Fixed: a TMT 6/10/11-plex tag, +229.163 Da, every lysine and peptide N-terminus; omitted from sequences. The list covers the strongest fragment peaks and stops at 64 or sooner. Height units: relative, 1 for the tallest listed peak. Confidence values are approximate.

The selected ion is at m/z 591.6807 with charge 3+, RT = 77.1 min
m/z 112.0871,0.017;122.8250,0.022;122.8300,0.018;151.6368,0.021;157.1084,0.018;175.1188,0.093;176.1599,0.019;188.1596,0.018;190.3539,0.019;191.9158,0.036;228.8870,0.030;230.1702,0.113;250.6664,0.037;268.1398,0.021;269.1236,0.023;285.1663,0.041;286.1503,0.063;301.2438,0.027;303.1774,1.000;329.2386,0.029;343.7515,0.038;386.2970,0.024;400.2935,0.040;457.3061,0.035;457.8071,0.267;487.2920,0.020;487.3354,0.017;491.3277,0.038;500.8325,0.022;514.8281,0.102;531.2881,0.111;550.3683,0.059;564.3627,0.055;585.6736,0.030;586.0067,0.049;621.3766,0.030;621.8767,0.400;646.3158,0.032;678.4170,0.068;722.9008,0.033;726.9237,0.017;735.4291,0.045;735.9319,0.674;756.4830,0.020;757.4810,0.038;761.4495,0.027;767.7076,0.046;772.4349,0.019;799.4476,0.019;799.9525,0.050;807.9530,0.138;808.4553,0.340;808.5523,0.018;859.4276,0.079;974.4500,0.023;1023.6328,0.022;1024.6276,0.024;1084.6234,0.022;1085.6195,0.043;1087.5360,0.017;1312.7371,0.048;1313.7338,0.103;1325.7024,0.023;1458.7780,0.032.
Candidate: VKLDNVDIDQR, probability 0.99
PTMs: only the fixed ones; Calculated mass: 1772.0198 Da; Precursor mass error: +0.3 ppm; Share of listed intensity explained: 68%; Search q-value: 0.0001; Source protein: Ribonuclease R (rnr, A0A7Y7QEJ4); Location: 704-714; Neutral mass: 1772.020 Da
Annotation: Imm-R-NH3 at 112.0871, y1-H2O at 157.1084, y1 at 175.1188, intact tag at 230.1702, y2-H2O at 285.1663, y2-NH3 at 286.1503, a1 at 301.2438, y2 at 303.1774, b1 at 329.2386, b2++ at 343.7515, b3++ at 400.2935, b4++ at 457.8071, b5++ at 514.8281, y4 at 531.2881, b6++ at 564.3627, p-H2O+++ at 585.6736, p-NH3+++ at 586.0067, b7++ at 621.8767, y5 at 646.3158, b8++ at 678.4170, y10++ at 722.9008, b9-H2O++ at 726.9237, b9++ at 735.9319, y7 at 859.4276, y8 at 974.4500, y9 at 1087.5360

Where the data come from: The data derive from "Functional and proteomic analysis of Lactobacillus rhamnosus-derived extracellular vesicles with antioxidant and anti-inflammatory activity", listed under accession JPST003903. The material is from Lacticaseibacillus rhamnosus. Vesicles lysed in 8 M urea, reduced with DTT, alkylated with iodoacetamide, trypsin digested, C18 desalted, TMT 6-plex labelled and pooled; nano-LC on PepMap C18 50 cm, 180 min gradient, Orbitrap Exploris 480. The sample: strain: BS-Pro-8 (KCTC 15876BP); material: bacterial vesicles (extracellular vesicles and cell-derived vesicles, pooled); method: TMT 6-plex, nano-LC C18, Orbitrap Exploris 480; tmt channels: extracellular vesicles and cell-derived vesicles. Cleavage enzyme: trypsin. MS2 fragmentation method: HCD.